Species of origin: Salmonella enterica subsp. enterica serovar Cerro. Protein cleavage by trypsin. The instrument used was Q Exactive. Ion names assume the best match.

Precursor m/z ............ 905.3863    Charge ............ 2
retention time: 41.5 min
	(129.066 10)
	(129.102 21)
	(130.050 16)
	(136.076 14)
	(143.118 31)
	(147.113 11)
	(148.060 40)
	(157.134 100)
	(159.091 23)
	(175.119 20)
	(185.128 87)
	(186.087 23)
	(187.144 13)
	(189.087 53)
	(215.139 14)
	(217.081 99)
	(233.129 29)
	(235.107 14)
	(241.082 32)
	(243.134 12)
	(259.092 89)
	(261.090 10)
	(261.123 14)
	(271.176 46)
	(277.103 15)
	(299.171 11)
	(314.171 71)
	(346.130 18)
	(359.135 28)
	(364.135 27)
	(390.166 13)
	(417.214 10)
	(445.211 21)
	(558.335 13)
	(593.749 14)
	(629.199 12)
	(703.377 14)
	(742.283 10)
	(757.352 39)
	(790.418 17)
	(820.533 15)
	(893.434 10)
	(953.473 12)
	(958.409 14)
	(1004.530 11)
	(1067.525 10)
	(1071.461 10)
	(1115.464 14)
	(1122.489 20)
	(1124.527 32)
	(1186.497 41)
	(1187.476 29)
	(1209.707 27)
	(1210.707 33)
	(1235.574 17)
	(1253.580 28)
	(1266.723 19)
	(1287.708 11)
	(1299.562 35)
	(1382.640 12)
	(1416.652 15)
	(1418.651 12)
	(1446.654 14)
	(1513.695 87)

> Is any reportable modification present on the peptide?
Yes, report oxidation on M7.

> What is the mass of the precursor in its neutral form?
1808.758 Da, where the mass equals 2 times (m/z − 1.00728).

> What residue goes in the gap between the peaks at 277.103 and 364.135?
The observed gap, 87.032, agrees with the residue mass of serine (S), 87.032.

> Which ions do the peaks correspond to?
130.05 y(1)-18, 148.06 y(1), 157.13 a(2), 185.13 b(2), 259.09 y(2)-18, 277.10 y(2), 314.17 b(3), 364.14 y(3), 417.21 a(4), 445.21 b(4), 593.75 b(11)^2, 1071.46 b(10), 1122.49 b(11)-64, 1186.50 b(11), 1235.57 b(12)-64, 1299.56 b(12), 1382.64 b(13)-64

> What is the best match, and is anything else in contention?
ALEMIDM(ox)HGGDLFSEE
Estimated probability: 98%

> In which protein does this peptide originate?
Cell shape-determining protein MreB (mreB, P0A9X6, Salmonella typhimurium), residues 332 to 347; number of other genes with the same peptide: 2.